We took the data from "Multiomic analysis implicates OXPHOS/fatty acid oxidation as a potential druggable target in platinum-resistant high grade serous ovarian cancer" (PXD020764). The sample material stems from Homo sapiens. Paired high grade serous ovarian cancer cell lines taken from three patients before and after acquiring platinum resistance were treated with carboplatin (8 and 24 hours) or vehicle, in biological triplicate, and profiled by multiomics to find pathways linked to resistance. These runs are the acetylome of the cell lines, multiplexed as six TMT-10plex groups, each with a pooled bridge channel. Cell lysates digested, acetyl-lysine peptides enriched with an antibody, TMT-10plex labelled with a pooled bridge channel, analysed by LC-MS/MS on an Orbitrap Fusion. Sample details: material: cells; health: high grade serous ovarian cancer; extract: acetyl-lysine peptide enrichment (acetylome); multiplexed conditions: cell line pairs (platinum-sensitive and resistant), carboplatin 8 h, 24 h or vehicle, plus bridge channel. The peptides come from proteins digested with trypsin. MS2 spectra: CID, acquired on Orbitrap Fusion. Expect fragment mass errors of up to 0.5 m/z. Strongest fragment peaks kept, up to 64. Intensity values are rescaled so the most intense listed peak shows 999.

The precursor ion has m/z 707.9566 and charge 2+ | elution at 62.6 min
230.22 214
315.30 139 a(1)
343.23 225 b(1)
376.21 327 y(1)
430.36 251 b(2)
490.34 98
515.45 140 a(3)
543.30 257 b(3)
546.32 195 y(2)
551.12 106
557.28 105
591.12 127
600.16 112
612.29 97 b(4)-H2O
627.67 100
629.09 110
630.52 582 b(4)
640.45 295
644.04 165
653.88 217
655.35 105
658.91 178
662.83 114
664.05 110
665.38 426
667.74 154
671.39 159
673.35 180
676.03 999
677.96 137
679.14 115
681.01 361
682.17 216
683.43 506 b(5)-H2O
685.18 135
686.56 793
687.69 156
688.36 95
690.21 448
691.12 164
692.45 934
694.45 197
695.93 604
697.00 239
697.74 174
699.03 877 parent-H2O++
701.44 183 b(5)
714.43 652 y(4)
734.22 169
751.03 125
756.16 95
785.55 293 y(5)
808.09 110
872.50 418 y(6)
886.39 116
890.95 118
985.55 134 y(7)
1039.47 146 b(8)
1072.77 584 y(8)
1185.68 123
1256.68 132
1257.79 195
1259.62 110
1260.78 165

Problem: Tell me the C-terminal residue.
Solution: Lysine [K].

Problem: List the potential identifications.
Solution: [TMT6plex]-ISLSAPAK[Acetyl]K[TMT6plex] [99%]

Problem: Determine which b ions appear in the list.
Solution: b1, b2, b3, b4, b5 and b8.

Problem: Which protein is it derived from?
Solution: E3 ubiquitin-protein ligase RBBP6 (RBBP6, Q7Z6E9), residues 1200 to 1208.

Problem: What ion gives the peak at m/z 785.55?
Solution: Identity of m/z 785.55: y(5) - the last 5 residues (APAKK), charge 1+.

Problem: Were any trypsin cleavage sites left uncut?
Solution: Count: 0.